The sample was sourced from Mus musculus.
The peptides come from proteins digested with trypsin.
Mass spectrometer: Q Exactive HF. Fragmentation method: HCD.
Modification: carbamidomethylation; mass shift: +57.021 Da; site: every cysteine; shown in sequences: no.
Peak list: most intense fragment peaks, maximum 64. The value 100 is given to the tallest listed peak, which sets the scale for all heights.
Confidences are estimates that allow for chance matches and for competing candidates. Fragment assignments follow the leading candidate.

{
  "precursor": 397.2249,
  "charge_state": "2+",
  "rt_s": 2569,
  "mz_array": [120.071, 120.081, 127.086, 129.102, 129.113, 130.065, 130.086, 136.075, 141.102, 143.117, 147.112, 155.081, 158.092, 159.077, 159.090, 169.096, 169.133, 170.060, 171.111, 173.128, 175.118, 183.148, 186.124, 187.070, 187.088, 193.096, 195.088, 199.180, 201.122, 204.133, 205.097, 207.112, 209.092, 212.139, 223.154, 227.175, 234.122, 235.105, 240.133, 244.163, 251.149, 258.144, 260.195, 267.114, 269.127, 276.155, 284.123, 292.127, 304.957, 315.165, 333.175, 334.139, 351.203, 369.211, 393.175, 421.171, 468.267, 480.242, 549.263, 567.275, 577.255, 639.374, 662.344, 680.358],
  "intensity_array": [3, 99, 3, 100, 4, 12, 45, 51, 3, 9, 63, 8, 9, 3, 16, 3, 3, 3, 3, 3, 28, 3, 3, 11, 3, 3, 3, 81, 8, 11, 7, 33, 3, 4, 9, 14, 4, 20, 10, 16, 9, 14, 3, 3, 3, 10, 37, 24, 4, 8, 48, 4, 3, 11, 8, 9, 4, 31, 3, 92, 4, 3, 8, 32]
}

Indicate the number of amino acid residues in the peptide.
Residues: 7.

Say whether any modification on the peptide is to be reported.
Negative.

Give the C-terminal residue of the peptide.
The residue is lysine (K).

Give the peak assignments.
F immonium (120.081), y1-H2O (129.102), y1-NH3 (130.086), y1 (147.112), internal GE-CO (159.077), internal LS-CO (173.128), internal GE (187.070), a2 (199.180), internal LS (201.122), internal FG (205.097), internal SF-CO (207.112), b2 (227.175), internal SF (235.105), y2-H2O (258.144), y2 (276.155), internal SFG (292.127), y3-H2O (315.165), y3 (333.175), internal FGE (334.139), internal SFGE (421.171), y4 (480.242), y5-H2O (549.263), y5 (567.275), y6-H2O (662.344), y6 (680.358)

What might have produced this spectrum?
LLSFGEK
How sure: 99%

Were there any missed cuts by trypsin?
Zero missed sites.